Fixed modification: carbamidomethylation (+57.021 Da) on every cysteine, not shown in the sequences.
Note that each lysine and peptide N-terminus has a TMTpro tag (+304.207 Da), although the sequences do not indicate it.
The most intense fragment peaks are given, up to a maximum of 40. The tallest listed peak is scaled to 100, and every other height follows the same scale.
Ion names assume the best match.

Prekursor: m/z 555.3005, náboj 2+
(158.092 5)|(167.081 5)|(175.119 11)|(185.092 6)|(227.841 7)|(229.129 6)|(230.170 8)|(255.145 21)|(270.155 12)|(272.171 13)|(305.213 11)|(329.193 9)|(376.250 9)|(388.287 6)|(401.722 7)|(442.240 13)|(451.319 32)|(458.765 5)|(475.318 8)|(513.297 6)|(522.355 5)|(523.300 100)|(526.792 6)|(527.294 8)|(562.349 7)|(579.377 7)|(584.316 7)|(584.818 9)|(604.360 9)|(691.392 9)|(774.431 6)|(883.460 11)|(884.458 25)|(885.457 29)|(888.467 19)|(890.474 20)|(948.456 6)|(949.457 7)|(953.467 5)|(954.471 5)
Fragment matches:
158.092  y1-17
175.119  y1
255.145  y2-17
272.171  y2
305.213  cleaved tag
376.250  b1
442.240  y4-64
475.318  b2
523.300  precursor-64^2
604.360  b3
691.392  b4
774.431  b5-64
Call: AVESM[Oxidation]PR 99%
PTMs: oxidation on M5
Formula: C40[13C]7H81N11[15N]2O15S
Precursor error: -0.6 ppm
Matched intensity: 43%
Bonds covered: 6 of 6
Species: Homo sapiens
Precursor neutral mass: 1108.586 Da
Order not shown by the fragments: none

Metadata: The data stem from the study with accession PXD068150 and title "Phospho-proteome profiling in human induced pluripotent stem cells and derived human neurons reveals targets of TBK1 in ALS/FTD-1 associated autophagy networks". Taxonomy: Homo sapiens. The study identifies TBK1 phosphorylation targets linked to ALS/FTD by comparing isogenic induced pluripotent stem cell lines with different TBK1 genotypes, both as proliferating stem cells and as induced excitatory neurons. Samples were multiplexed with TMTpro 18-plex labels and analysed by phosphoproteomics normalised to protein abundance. Cell pellets lysed in guanidine HCl, reduced, alkylated, LysC/trypsin digested, TMTpro 18-plex labelled and pooled; TiO2 phosphopeptide enrichment with flow-through kept; high-pH reversed-phase fractionation; Orbitrap LC-MS/MS with HCD MS2. The sample: method: TMTpro 18-plex, Orbitrap HCD MS2. The protease here was trypsin. Precursors were fragmented using HCD.